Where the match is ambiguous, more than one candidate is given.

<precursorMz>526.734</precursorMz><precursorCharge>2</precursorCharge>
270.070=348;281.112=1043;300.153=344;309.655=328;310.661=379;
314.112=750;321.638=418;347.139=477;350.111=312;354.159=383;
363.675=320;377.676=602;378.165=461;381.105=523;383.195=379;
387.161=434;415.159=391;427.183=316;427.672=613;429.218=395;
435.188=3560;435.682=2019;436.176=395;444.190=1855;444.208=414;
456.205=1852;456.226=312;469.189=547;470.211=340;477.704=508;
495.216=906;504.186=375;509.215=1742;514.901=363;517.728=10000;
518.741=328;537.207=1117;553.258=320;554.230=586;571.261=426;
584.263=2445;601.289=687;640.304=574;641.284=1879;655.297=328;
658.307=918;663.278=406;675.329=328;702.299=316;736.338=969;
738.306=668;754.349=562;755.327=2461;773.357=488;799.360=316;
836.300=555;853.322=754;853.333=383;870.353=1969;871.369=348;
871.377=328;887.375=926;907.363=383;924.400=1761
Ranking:
1) QGMRQGNDF	0.99
Calculated monoisotopic mass: 1051.4505 Da
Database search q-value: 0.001
Protein match: Mitochondrial peptide methionine sulfoxide reductase (Msra, Q9D6Y7)
Location: 143-151
Ions assigned: 281.112 [y2], 736.338 [y6], 924.400 [y8], 601.289 [b5], 658.307 [b6], 887.375 [b8], 444.190 [b8 2+], 907.363 [y8-NH3], 456.205 [b4-NH3], 584.263 [b5-NH3], 640.304 [b6-H2O], 641.284 [b6-NH3], 754.349 [b7-H2O], 755.327 [b7-NH3], 377.676 [b7-H2O 2+], 378.165 [b7-NH3 2+], 870.353 [b8-NH3], 435.188 [b8-H2O 2+], 435.682 [b8-NH3 2+], 517.728 [precursor-H2O 2+], 415.159 [int(QGND)], 456.226 [int(RQGN)]

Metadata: Source organism: Mus musculus. The sample: material: plasma; extract: endogenous peptide extract. No enzymatic digestion preceded the measurement of these peptides. These spectra were measured on timsTOF HT.